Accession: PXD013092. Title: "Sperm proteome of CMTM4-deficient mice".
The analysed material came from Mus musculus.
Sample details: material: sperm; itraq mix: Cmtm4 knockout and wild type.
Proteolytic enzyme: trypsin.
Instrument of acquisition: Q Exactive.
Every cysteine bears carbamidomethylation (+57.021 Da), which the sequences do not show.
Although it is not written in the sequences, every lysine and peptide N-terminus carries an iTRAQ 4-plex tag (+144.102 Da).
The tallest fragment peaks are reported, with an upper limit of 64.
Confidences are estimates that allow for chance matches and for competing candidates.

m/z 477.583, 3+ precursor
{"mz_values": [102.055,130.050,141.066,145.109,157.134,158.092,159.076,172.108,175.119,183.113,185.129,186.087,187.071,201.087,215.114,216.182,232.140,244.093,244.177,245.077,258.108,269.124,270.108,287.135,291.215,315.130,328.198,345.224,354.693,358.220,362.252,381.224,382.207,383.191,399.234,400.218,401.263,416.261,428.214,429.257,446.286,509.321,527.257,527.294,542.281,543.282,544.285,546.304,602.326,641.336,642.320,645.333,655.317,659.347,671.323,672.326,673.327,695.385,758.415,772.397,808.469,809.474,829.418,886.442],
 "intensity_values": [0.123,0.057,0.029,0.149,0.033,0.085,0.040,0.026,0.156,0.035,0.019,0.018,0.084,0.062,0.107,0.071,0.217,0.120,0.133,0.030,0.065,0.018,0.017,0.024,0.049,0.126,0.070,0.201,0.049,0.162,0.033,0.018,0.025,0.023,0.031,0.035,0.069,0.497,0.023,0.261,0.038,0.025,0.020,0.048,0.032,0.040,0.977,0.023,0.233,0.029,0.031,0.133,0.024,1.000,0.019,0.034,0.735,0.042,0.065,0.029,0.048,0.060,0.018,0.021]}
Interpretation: VNADEVGGEALGR
Confidence in the match: 99%
Molecular formula: C56[13C]3H99N18[15N]O22
Calculated mass: 1429.7283 Da
Bonds covered: 12 of 12
Observed mass: 1429.727 Da
Residues the ladder does not order: none
Peak labels: 659.35 y7; 544.29 b4; 673.33 b5; 416.26 y4; 429.26 b3; 602.33 y6; 232.14 y2; 345.22 y3; 358.22 b2; 175.12 y1; 145.11 whole tag; 645.33 a5; 244.18 b1; 315.13 int. GGEA; 102.06 imm(E); 244.09 int. GGE; 215.11 y2-17; 158.09 y1-17; 187.07 int. AD; 216.18 a1; 328.20 y3-17; 401.26 a3; 258.11 int. GEA; 758.42 y8; 201.09 int. EA; 527.29 y5-18; 159.08 int. AD-28; 157.13 int. AL-28; 399.23 y4-17; 642.32 y7-17; 245.08 int. DE; 641.34 y7-18; 772.40 b6; 655.32 b5-18; 886.44 b8; 527.26 b4-17; 185.13 int. AL; 186.09 int. NA; 829.42 b7